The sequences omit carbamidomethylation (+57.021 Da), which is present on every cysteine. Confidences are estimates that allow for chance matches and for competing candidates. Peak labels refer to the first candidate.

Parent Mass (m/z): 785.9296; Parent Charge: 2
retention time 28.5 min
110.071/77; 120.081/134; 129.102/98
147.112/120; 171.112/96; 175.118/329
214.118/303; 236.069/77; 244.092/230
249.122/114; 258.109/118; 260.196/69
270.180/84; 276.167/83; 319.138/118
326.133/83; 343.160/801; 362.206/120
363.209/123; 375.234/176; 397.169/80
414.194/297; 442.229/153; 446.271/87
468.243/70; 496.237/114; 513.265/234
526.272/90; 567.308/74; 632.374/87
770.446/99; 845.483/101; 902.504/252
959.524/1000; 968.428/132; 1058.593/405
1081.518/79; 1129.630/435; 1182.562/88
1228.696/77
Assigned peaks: 175.118: y1+, 276.167: y2+, 375.234: y3+, 446.271: y4+, 632.374: y6+, 845.483: y9+, 902.504: y10+, 959.524: y11+, 1058.593: y12+, 1129.630: y13+, 1228.696: y14+, 214.118: b2+, 343.160: b3+, 442.229: b4+, 513.265: b5+, 770.446: y8-H2O+, 326.133: b3-NH3+, 496.237: b5-NH3+, 171.112: internal-VA, 244.092: internal-NE, 270.180: internal-VAV
Candidate: VNEVAVGGGGVSVAVTR (99%)
PTMs: none | Molecular formula: C66H115N21O23 | Calculated mass: 1569.8475 Da | Explained intensity: 72% | Measured neutral mass: 1569.845 Da | Residues whose order the peaks leave open: V1-N2, G9-V11, S12-V13

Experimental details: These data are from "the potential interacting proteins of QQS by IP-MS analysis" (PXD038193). Biological source: Arabidopsis thaliana. The sample: material: anthers; time: flower stage 12-15; genotype: wild type; extract: anti-FLAG immunoprecipitation. The sample was digested using trypsin. Instrument: LTQ (fragmentation by HCD).